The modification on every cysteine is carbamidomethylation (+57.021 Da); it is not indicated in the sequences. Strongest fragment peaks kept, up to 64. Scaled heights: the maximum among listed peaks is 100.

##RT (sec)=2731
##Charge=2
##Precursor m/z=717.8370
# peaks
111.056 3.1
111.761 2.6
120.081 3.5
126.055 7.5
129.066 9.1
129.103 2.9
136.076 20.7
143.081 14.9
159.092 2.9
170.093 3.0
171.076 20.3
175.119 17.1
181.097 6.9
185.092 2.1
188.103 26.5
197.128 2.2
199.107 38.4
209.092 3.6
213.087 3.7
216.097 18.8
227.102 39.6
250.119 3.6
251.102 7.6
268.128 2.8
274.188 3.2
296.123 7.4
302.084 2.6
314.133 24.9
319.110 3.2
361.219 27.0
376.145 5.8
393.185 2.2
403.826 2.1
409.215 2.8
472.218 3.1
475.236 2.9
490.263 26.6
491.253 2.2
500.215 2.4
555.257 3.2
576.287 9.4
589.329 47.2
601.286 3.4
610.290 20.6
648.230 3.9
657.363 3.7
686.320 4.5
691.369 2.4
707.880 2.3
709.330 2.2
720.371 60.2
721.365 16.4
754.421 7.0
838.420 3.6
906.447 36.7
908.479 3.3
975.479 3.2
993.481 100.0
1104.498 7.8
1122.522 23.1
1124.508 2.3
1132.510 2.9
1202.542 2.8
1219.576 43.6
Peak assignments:
y1 +R	175.119
y2 +V	274.188
y3 +S	361.219
y4 +E	490.263
y5 +V	589.329
y6 +M	720.371
y7 +W	906.447
y8 +S	993.481
y9 +E	1122.522
y10 +P	1219.576
y10++	610.290
b2 +NT	216.097
y10-NH3	1202.542
y10-H2O++	601.286
b3-NH3	296.123
a2	188.103
parent-NH3++	709.330
internal TP-H2O	181.097
internal TP	199.107
internal PE-H2O	209.092
internal PE	227.102
internal PES	314.133
internal PESW	500.215
imm W	159.092
Best candidate: NTPESWMVESVR
Estimated confidence: 0.99
PTMs: none
Calculated monoisotopic mass: 1433.6609 Da
Error: -1.0 ppm
Intensity explained: 73%
Bond coverage: 10 of 11
From protein: UDP-glucose:glycoprotein glucosyltransferase 1 (UGGT1, Q9NYU2)
Position in protein: 1075-1086
Taxon: Homo sapiens
Observed mass: 1433.659 Da
Residues whose order the peaks leave open: N1-T2

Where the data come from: The sample material stems from Homo sapiens. Which fragmentation method? HCD.